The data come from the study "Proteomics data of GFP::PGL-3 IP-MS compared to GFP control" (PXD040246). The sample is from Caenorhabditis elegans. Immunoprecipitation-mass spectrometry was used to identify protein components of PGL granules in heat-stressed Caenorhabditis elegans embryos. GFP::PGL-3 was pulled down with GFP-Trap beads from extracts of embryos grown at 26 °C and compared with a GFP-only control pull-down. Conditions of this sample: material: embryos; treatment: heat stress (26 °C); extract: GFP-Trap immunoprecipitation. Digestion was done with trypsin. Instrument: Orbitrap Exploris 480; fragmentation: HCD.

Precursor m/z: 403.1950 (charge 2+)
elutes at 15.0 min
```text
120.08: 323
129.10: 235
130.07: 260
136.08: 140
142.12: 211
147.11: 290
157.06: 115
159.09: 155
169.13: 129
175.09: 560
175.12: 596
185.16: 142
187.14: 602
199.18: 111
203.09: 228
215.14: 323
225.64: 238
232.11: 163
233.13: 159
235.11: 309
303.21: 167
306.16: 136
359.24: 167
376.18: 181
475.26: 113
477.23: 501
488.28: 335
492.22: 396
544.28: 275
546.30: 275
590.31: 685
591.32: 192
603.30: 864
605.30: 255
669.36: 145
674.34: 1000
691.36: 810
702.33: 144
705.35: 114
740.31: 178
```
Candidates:
  MADELAR (0.45)
  MADEIAR (0.45)
I/L variants: identical fragment masses.
Peak identities (best match): 175.09: a2 | 175.12: y1 | 203.09: b2 | 359.24: y3 | 488.28: y4 | 603.30: y5 | 674.34: y6